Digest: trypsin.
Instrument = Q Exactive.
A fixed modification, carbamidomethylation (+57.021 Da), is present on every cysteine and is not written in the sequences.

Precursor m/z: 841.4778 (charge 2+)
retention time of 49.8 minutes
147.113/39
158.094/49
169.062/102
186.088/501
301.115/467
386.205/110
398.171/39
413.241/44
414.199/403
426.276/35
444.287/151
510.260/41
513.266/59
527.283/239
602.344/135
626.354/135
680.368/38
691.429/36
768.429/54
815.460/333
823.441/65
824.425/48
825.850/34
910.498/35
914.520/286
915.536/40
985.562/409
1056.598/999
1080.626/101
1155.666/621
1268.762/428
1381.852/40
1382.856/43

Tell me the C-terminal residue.
Residue: lysine (K).

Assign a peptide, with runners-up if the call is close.
NADILVAAVGRPQMVK
Confidence: very high, 99%

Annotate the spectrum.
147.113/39 [y1]
158.094/49 [a2]
169.062/102 [b2-NH3]
186.088/501 [b2]
301.115/467 [b3]
386.205/110 [a4]
398.171/39 [?]
413.241/44 [ADIL internal]
414.199/403 [b4]
426.276/35 [?]
444.287/151 [?]
510.260/41 [b5-NH3]
513.266/59 [?]
527.283/239 [b5]
602.344/135 [y5]
626.354/135 [b6]
680.368/38 [b7-NH3]
691.429/36 [y13++]
768.429/54 [b8]
815.460/333 [y7]
823.441/65 [?]
824.425/48 [?]
825.850/34 [?]
910.498/35 [?]
914.520/286 [y8]
915.536/40 [?]
985.562/409 [y9]
1056.598/999 [y10]
1080.626/101 [b11]
1155.666/621 [y11]
1268.762/428 [y12]
1381.852/40 [y13]
1382.856/43 [y13 M+1]